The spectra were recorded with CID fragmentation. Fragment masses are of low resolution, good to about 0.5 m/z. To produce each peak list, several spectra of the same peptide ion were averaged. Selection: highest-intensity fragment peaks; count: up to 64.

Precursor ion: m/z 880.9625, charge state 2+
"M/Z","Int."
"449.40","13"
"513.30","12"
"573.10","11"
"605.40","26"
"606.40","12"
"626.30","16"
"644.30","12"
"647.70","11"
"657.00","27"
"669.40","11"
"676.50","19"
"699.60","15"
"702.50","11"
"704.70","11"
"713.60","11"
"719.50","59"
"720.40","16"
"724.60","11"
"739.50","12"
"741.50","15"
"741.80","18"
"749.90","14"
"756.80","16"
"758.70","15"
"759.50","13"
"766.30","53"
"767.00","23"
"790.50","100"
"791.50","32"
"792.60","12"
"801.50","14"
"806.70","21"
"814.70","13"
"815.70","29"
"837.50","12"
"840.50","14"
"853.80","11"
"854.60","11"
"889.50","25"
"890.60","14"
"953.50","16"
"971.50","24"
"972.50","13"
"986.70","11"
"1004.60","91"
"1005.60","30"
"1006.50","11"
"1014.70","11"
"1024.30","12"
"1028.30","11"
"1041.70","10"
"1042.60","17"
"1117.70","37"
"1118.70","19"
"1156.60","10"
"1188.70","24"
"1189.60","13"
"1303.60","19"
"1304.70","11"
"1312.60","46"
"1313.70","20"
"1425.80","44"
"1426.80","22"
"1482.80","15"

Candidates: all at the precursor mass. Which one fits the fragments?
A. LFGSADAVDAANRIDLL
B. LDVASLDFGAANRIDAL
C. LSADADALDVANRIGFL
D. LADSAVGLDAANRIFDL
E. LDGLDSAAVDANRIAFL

Best fit: C
Per candidate, the matched b and y ions number 3 for A, 2 for B, 21 for C, 2 for D and 5 for E.

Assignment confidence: 0.99
Ion assignments: y4+ (449.40), y5+ (605.40), y5+ isotope (606.40), b7-H2O+ (626.30), b7+ (644.30), b14++ (713.60), y6+ (719.50), y6+ isotope (720.40), y7+ (790.50), y7+ isotope (791.50), y8+ (889.50), y8+ isotope (890.60), b10-H2O+ (953.50), b10+ (971.50), b10+ isotope (972.50), y9+ (1004.60), y9+ isotope (1005.60), b11+ (1042.60), y10+ (1117.70), y10+ isotope (1118.70), b12+ (1156.60), y11+ (1188.70), y11+ isotope (1189.60), y12+ (1303.60), y12+ isotope (1304.70), b13+ (1312.60), b13+ isotope (1313.70), b14+ (1425.80), b14+ isotope (1426.80), b15+ (1482.80)